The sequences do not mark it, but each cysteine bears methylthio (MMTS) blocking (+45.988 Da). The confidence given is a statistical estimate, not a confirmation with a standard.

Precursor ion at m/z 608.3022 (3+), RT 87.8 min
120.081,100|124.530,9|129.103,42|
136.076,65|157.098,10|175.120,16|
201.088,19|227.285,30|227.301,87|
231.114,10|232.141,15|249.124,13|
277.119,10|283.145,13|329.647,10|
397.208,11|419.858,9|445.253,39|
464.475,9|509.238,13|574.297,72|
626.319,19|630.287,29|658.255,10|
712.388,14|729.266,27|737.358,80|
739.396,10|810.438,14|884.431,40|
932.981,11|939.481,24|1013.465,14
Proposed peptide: VPAEAGTLAEFYEAQAR (99%)
Monoisotopic mass: 1821.8897 Da | Explained intensity: 61% | Bond coverage: 9 of 16 | Precursor neutral mass: 1821.885 Da | Order not fixed by the main ion series: V1-E4, A5-T7, A14-A16
Marked peaks: y1 = 175.12 | y4 = 445.25 | y5 = 574.30 | y6 = 737.36 | y7 = 884.43 | y8 = 1013.47 | b4 = 397.21 | b7 = 626.32 | b8 = 739.40 | b9 = 810.44 | b10 = 939.48 | AE internal = 201.09 | EF-CO internal = 249.12 | EF internal = 277.12 | imm F = 120.08 | imm Y = 136.08

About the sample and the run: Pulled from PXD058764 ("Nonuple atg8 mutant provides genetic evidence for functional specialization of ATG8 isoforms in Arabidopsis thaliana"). Sampled organism(s): Arabidopsis thaliana. Sample details: strain: Col-0; material: seedlings, 7-day-old; extract: streptavidin pull-down of biotinylated proteins, on-bead trypsin digest. Digestion protease: trypsin. The measurements used Orbitrap Exploris 480 as the mass spectrometer and HCD for fragmentation.